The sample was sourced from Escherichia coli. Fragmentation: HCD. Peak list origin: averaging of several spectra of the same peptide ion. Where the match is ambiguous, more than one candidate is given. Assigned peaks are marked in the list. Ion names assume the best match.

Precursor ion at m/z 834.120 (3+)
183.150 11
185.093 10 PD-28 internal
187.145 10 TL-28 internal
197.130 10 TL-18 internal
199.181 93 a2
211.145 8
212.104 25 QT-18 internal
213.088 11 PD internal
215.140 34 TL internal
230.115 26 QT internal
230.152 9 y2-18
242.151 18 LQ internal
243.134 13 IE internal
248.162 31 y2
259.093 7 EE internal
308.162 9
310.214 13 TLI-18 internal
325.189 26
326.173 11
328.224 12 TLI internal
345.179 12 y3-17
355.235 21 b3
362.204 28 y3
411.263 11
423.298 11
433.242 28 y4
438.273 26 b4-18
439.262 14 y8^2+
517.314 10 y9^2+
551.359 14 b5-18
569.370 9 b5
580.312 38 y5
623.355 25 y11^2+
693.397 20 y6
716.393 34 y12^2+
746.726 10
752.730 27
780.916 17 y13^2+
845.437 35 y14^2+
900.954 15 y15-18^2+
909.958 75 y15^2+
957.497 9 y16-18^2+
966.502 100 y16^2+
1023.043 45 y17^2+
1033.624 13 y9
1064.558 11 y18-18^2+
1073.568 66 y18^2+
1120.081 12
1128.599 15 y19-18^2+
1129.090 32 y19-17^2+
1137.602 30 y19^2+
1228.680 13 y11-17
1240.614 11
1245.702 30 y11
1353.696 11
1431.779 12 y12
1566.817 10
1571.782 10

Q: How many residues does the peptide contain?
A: Length: 21 residues.

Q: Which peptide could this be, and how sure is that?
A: LLQTLIEEEWPDRAIIFANTK - 0.99